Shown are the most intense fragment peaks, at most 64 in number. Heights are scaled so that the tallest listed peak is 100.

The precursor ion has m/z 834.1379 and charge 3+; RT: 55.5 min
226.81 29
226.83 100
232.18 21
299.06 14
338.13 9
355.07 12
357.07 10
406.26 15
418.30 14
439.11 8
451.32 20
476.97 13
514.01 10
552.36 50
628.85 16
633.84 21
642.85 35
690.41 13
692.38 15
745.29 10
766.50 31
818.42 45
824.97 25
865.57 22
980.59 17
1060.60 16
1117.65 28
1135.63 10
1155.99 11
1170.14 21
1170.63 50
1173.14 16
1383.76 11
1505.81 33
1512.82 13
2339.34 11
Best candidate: [+304.2071]-ISGAGIQESHVHDVTITK[+304.2071] (prob. 0.99)
PTMs: a TMTpro tag on the N-terminus and a TMTpro tag on K18
Monoisotopic mass: 2499.3942 Da
Mass error: -0.9 ppm
Share of listed intensity explained: 43%
Cleavages seen: 10 of 17
Order not shown by the fragments: S2-G5, I6-E8, S9-H10, T15-I16
What each peak is:
y(2) 552.36
b(13)++ 818.42
b(10)++ 642.85
y(4) 766.50
y(7) 1117.65
y(5) 865.57
b(10)-H2O++ 633.84
y(1) 451.32
y(6) 980.59
b(8) 1060.60
b(11)++ 692.38
b(1) 418.30
b(5) 690.41
b(11) 1383.76

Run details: Protein digestion was performed with trypsin. MS/MS acquired on Orbitrap Fusion Lumos.